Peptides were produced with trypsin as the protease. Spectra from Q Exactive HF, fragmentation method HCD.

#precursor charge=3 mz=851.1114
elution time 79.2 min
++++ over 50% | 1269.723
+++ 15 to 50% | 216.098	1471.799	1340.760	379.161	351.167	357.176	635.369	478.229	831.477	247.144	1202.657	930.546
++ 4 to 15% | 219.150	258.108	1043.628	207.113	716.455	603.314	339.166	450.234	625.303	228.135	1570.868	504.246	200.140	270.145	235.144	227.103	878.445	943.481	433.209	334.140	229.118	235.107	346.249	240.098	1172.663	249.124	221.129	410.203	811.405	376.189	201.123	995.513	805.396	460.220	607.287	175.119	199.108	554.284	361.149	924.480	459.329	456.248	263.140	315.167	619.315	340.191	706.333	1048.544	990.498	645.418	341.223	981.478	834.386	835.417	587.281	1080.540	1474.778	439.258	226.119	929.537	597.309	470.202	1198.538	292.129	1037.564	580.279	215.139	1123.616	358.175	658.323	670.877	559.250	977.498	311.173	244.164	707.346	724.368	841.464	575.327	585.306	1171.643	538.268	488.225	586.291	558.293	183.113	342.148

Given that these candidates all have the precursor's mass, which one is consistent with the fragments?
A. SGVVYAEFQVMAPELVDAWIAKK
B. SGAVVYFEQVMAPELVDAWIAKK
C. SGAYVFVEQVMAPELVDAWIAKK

Result: C, SGAYVFVEQVMAPELVDAWIAKK.

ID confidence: almost certain
Explained peaks: [(1269.723, "y11"), (216.098, "b3"), (1471.799, "y13"), (1340.760, "y12"), (379.161, "b4"), (351.167, "a4"), (357.176, "int. VEQ"), (635.369, "y11++"), (478.229, "b5"), (831.477, "y7"), (247.144, "int. VF"), (930.546, "y8"), (219.150, "int. VF-CO"), (258.108, "int. EQ"), (1043.628, "y9"), (207.113, "int. AY-CO"), (716.455, "y6"), (339.166, "int. VEQ-H2O"), (450.234, "a5"), (625.303, "b6"), (228.135, "int. QV"), (1570.868, "y14"), (504.246, "int. FVEQ"), (200.140, "int. AK"), (235.144, "int. YV-CO"), (227.103, "int. PE"), (229.118, "int. VE"), (235.107, "int. AY"), (346.249, "y3"), (240.098, "int. EQ-H2O"), (1172.663, "y10"), (376.189, "int. FVE"), (201.123, "int. VE-CO"), (460.220, "b5-H2O"), (607.287, "b6-H2O"), (199.108, "int. PE-CO"), (554.284, "int. PELVD"), (361.149, "b4-H2O"), (459.329, "y4"), (456.248, "int. VEQV"), (263.140, "int. YV"), (645.418, "y5"), (981.478, "b9"), (1080.540, "b10"), (439.258, "int. PELV"), (292.129, "int. GAY"), (1037.564, "y18++"), (358.175, "int. FVE-H2O"), (670.877, "y12++"), (724.368, "b7"), (841.464, "y15-NH3++")]